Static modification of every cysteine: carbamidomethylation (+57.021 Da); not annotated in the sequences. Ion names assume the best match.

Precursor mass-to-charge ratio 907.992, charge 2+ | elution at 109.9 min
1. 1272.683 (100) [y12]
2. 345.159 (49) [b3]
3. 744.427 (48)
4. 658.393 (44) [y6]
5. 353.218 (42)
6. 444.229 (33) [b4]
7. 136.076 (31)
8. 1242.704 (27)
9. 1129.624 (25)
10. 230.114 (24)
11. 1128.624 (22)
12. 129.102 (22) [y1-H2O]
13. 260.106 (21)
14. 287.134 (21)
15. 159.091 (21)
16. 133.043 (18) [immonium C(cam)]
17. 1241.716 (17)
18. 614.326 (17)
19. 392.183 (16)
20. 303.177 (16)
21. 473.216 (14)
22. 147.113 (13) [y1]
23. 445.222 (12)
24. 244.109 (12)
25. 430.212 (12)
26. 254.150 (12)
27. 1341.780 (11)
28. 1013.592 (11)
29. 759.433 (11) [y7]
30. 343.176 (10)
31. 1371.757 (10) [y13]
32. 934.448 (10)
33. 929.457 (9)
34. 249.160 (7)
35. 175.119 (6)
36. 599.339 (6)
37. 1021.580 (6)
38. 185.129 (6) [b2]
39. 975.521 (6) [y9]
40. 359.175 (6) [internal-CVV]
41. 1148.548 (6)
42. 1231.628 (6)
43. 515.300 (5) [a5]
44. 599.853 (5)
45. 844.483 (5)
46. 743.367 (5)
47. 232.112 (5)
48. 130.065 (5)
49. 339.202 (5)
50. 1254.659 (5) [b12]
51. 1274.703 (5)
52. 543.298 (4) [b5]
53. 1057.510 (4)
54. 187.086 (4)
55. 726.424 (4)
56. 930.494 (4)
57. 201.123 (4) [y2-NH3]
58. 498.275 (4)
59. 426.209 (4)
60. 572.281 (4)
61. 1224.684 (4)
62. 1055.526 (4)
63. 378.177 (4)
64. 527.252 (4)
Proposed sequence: ALCVVPSLSETPPVFAK
Conf.: 99%
Chemical formula: C83H135N19O24S
Intensity explained: 37%
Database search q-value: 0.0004
Protein match: ENTH domain-containing protein (NEMVEDRAFT_v1g172080, A7SM92)
Precursor neutral mass: 1813.969 Da

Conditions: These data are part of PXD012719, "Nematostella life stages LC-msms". Sample source (organism): Nematostella vectensis. The digest was prepared with trypsin. How were the spectra acquired? On Q Exactive, using HCD.